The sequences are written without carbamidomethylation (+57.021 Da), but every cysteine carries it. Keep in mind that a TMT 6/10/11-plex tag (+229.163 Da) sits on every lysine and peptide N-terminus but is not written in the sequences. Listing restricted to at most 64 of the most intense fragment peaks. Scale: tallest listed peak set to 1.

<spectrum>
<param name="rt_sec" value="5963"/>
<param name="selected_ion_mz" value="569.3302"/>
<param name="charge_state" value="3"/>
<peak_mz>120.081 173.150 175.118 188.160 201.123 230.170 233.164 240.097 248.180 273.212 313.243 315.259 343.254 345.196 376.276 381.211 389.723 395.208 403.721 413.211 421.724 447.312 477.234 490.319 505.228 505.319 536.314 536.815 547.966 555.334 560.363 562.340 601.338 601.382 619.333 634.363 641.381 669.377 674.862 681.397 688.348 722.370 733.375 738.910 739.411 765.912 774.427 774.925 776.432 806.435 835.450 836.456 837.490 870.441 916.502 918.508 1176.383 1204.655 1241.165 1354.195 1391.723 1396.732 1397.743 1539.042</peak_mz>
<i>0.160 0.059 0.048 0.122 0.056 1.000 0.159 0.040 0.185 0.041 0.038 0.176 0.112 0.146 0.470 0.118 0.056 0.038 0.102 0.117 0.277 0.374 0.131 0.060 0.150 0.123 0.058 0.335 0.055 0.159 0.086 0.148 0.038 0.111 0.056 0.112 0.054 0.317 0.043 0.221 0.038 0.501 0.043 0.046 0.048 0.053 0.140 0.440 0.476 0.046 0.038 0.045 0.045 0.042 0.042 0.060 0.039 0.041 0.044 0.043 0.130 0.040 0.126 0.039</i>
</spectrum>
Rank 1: DCPIKEEK - 0.95
Modified residues: only the fixed ones | Formula: C66[13C]12H131N14[15N]3O22S | Precursor error: -0.1 ppm | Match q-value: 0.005 | Protein: Tyrosine-protein phosphatase non-receptor type 1 (PTPN1, P18031) | Protein positions: 343-350 | Organism: Homo sapiens | Measured neutral mass: 1704.969 Da
What each peak is:
ion	m/z
cleaved tag	230.170
b1	345.196
y1	376.276
a2	477.234
b2	505.228
y2	505.319
b5++	536.815
b6++	601.338
y6++	601.382
y3	634.363
y7++	681.397

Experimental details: The origin of the sample is Homo sapiens. Recorded for this sample: material: lung tissue; clinical group: never-smoker lung adenocarcinoma without EGFR or ALK alteration; extract: tryptic peptides, high-pH reversed-phase fraction, global proteome; fraction: 8. Enzymatic digestion was performed using trypsin. Tandem mass spectra were obtained on Q Exactive by means of HCD fragmentation.